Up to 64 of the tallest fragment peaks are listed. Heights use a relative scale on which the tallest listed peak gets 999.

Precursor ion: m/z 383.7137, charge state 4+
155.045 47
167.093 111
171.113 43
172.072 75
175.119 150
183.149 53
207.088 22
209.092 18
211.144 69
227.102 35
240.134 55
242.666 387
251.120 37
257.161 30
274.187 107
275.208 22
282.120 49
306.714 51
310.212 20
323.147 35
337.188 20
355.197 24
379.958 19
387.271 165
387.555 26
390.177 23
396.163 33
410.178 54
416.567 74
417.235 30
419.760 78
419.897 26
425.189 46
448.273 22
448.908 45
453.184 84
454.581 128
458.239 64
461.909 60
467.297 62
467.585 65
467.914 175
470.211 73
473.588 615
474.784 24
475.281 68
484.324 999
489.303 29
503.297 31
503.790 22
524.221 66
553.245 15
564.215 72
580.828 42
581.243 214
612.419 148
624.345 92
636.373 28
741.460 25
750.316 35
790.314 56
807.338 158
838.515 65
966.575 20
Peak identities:
175.119,y1
274.187,y2
387.271,y3
484.324,y4
242.666,y4^2
612.419,y5
306.714,y5^2
741.460,y6
838.515,y7
419.760,y7^2
966.575,y8
580.828,y9^2
387.555,y9^3
624.345,y10^2
416.567,y10^3
454.581,y11^3
473.588,y12^3
171.113,b2
467.297,y4-NH3
474.784,y8-H2O^2
475.281,y8-NH3^2
257.161,a3
172.072,internal-GN
183.149,internal-PL-CO
209.092,internal-PE-H2O
211.144,internal-PL
227.102,internal-PE
282.120,internal-SH[+57.0215]
310.212,internal-PLV
323.147,internal-H[+57.0215]Q
337.188,internal-PEK-H2O
355.197,internal-PEK
396.163,internal-NSH[+57.0215]
410.178,internal-SH[+57.0215]Q
453.184,internal-GNSH[+57.0215]
524.221,internal-NSH[+57.0215]Q
Possible identities: {"LGNSH[+57.0215]QPEKPLVR": "90%"}
Modifications: carbamidomethylation on H5 | Molecular formula: C66H110N22O20 | Mass error: -0.6 ppm | Protein: Double-strand break repair protein MRE11 (MRE11, P49959) | Neutral mass: 1530.826 Da | Order taken from the database: none

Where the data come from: The sample under study is from Homo sapiens. Recorded for this sample: material: purified recombinant MRN complex with ATM and DNA; strain: Expi293F (expression host); treatment: BS3 crosslinking with 80 bp dsDNA, ATP and ATM; extract: in-gel trypsin digest. Proteins were subjected to digestion with trypsin. Data were collected on Orbitrap Exploris 480. Note that fragments of known charge are reported as if singly charged.